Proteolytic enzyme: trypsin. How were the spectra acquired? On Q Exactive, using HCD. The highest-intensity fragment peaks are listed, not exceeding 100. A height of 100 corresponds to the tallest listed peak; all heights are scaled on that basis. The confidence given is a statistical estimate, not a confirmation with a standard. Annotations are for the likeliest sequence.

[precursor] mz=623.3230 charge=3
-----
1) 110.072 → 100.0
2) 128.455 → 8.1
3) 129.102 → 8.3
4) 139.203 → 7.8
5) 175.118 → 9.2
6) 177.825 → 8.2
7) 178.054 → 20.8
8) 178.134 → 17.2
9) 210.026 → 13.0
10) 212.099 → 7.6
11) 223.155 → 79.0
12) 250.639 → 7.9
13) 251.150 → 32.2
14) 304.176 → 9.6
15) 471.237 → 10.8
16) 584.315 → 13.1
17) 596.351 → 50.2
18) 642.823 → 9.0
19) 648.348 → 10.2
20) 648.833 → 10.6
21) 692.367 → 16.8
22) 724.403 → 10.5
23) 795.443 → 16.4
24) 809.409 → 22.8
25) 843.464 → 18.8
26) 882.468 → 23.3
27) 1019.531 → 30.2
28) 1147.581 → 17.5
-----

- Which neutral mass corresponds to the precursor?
  Multiplying (m/z − 1.00728) by 3 gives a neutral mass of 1866.947 Da.

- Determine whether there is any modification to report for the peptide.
  No modification to report.

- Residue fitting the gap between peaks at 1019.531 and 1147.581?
  The separation is 128.050, consistent with glutamine (Q) at residue mass 128.059.

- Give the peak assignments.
  110.072 [Imm-H] | 175.118 [y1] | 223.155 [a2] | 251.150 [b2] | 304.176 [b3-18] | 584.315 [b5] | 596.351 [y6] | 642.823 [y12^2] | 692.367 [y13^2] | 724.403 [y7] | 795.443 [y8] | 809.409 [y15^2] | 882.468 [y9] | 1019.531 [y10] | 1147.581 [y11]

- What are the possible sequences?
  HIAYVHQHSAQPPGAVR
Match confidence: probable